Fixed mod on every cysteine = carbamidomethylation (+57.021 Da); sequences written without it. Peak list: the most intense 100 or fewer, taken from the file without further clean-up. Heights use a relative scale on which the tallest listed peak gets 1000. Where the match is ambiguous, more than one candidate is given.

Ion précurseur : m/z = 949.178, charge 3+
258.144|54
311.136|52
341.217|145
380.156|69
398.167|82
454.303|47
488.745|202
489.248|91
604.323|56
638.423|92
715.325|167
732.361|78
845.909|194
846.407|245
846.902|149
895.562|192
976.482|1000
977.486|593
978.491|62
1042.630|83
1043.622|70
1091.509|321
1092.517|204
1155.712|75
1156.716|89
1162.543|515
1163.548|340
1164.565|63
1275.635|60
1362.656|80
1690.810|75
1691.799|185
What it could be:
#1 VLQLLASGLFLPGSSSIADPFETNNVR (0.90)
Mods: none
Molecular formula: C128H205N33O40
Calculated monoisotopic mass: 2844.5022 Da
Share of listed intensity explained: 87%
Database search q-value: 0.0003
Neutral mass: 2844.512 Da
Order not fixed by the main ion series: V1-Q3, L5-A6, S7-L9, P12-S15, P20-F21, E22-R27
Peak identities: 258.144: internal SGL, 341.217: b3, 454.303: b4, 488.745: y8^2, 489.248: y8^2 iso1, 638.423: b6, 732.361: y6, 845.909: y16^2, 846.407: y16^2 iso1, 846.902: y16^2 iso2, 895.562: b9, 976.482: y8, 977.486: y8 iso1, 978.491: y8 iso2, 1042.630: b10, 1091.509: y9, 1092.517: y9 iso1, 1155.712: b11, 1156.716: b11 iso1, 1162.543: y10, 1163.548: y10 iso1, 1275.635: y11, 1362.656: y12, 1690.810: y16

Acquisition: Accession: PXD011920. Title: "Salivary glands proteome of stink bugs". Conditions of this sample: material: salivary glands (mature females); extract: soluble protein, trypsin digest. The sample was digested using trypsin. Instrument | Q Exactive Plus.